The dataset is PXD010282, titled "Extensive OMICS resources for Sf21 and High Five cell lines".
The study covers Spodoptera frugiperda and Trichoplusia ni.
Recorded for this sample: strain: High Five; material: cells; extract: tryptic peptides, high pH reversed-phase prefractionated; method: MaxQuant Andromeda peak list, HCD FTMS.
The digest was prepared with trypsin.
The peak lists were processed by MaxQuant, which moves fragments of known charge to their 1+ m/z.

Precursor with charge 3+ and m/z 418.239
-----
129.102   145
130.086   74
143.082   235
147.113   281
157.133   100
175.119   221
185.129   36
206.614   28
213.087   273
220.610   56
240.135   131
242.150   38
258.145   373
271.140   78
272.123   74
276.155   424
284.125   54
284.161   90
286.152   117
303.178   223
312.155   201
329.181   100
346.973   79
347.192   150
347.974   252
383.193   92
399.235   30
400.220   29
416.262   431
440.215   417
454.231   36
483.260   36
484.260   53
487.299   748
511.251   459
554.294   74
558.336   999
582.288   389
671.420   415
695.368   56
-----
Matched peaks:
- 175.12: y1 +R
- 303.18: y2 +Q
- 416.26: y3 +L
- 487.30: y4 +A
- 558.34: y5 +A
- 671.42: y6 +L
- 213.09: b2 +PD
- 312.16: b3 +V
- 440.22: b4 +Q
- 511.25: b5 +A
- 582.29: b6 +A
- 695.37: b7 +L
- 286.15: y2-NH3
- 399.24: y3-NH3
- 284.16: a3
- 483.26: a5
- 554.29: a6
- 143.08: int. AA
- 157.13: int. AL-CO
- 185.13: int. AL
- 242.15: int. LQ
- 271.14: int. QAA
Matches:
1) PDVQAALAALQR, 0.99
Mods: none; Monoisotopic mass: 1251.6935 Da; Bond coverage: 10 of 11; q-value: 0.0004; Source protein: Spectrin alpha chain isoform X1 (LOC113494614, A0A7E5VKL6); Position in protein: 440-451; Species: Trichoplusia ni; Measured neutral mass: 1251.695 Da; Order taken from the database: P1-D2